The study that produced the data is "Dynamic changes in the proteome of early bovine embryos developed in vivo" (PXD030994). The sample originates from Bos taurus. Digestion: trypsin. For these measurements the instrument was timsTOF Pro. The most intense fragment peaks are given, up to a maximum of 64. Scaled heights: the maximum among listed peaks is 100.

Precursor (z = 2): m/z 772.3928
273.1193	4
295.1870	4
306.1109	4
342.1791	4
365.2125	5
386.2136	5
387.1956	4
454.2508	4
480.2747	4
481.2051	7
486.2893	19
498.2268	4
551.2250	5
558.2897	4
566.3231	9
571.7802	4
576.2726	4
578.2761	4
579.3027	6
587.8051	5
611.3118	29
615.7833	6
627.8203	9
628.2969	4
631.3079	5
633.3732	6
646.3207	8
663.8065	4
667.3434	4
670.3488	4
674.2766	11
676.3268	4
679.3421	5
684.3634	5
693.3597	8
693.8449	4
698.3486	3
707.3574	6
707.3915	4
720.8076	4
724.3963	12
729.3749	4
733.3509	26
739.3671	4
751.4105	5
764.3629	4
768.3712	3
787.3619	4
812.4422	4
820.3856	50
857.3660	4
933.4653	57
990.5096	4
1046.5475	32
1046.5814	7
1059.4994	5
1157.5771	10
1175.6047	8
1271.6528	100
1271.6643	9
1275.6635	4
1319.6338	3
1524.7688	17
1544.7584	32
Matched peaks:
  933.4653 y8
  820.3856 y7
  1046.5475 y9
  611.3118 b6
  733.3509 y6
  486.2893 y4
  724.3963 b7
  1157.5771 y10-NH3
  627.8203 y11-NH3(2+)
  1271.6643 y11
  646.3207 y5
  693.3597 y12(2+)
  481.2051 b5-NH3
  579.3027 y10-NH3(2+)
  587.8051 y10(2+)
  498.2268 b5
  273.1193 b3
Rank 1: ASNPQILSSC[Carbamidomethyl]PEIK (prob. 99%)
Precursor error: -0.1 ppm
Intensity explained: 45%
Backbone bonds with an ion: 9 of 13
From protein: Pyridoxal phosphate homeostasis protein (PLPBP, Q3T0G5)
Protein positions: 77-90
Species: Bos taurus
Precursor neutral mass: 1542.771 Da
Order not fixed by the main ion series: A1-S2, P11-K14